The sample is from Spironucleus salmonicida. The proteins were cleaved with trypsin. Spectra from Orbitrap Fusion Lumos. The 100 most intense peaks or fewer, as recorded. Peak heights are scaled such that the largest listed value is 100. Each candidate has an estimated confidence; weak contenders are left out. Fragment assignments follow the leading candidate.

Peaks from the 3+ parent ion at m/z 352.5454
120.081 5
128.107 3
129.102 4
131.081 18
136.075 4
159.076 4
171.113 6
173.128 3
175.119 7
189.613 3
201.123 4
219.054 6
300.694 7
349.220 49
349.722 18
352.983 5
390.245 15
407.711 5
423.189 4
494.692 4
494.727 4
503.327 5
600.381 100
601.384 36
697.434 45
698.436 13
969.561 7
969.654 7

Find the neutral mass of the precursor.
Computed: 1054.614 Da. Method: (m/z − 1.00728) × 3.

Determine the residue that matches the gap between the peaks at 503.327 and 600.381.
A residue mass of 97.053, that of proline (P), matches the observed gap of 97.054.

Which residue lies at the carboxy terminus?
Arginine, R.

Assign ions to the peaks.
- a2, 131.08
- b2, 159.08
- int. AV, 171.11
- int. VT-CO, 173.13
- y1, 175.12
- int. VT, 201.12
- y5++, 300.69
- y6++, 349.22
- y6++ isotope, 349.72
- y3, 390.25
- y4, 503.33
- y5, 600.38
- y5 isotope, 601.38
- y6, 697.43
- y6 isotope, 698.44

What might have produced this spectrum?
SAVTPPISKR
Probability: 99%
Also possible: none close

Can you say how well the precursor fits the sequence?
The calculated m/z is 352.5451, so the error is +0.8 ppm.

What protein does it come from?
TPX2 C-terminal domain-containing protein (SS50377_10874, V6LW97), residues 7 to 16.